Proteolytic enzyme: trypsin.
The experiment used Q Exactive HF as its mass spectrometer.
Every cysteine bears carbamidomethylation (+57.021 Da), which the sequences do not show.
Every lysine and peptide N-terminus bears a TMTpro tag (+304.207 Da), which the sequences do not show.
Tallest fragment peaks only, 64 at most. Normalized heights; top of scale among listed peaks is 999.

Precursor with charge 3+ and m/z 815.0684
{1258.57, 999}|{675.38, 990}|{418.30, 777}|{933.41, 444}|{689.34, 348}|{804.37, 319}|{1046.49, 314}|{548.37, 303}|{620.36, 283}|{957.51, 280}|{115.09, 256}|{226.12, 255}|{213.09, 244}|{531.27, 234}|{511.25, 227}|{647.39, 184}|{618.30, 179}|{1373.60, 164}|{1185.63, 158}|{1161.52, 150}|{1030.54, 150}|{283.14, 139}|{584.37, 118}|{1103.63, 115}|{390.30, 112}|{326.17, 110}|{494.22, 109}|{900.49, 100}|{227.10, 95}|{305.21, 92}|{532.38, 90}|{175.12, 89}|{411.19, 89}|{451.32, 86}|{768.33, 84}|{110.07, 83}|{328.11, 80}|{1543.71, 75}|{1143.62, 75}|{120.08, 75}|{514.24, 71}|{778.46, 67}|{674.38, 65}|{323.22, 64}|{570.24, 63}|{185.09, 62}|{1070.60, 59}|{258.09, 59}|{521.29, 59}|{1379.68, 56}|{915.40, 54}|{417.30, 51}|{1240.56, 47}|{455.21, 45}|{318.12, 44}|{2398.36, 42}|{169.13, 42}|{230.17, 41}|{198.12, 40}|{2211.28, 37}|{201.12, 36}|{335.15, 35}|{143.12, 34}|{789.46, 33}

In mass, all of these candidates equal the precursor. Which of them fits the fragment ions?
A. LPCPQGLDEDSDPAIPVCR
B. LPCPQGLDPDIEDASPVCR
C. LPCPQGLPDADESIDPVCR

Option B: LPCPQGLDPDIEDASPVCR. Looking at matched b and y ions, we get 12 for A, 18 for B and 11 for C.

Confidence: 99%
Fragment assignments: y1 = 175.12 | internal-SP = 185.09 | internal-PQ-28 = 198.12 | internal-DP = 213.09 | internal-PQ = 226.12 | internal-PC = 258.09 | internal-PQG = 283.14 | whole tag = 305.21 | y2-17 = 318.12 | internal-LDP = 326.17 | internal-DPD = 328.11 | y2 = 335.15 | a1 = 390.30 | b1 = 418.30 | internal-PDIE = 455.21 | internal-PQGLD = 511.25 | y4-17 = 514.24 | y4 = 531.27 | internal-PDIED = 570.24 | y5 = 618.30 | a3 = 647.39 | b3 = 675.38 | y6 = 689.34 | y7 = 804.37 | b5 = 900.49 | y8-18 = 915.40 | y8 = 933.41 | b6 = 957.51 | y9 = 1046.49 | b7 = 1070.60 | y10 = 1161.52 | b8 = 1185.63 | y11-18 = 1240.56 | y11 = 1258.57 | y12 = 1373.60 | y14 = 1543.71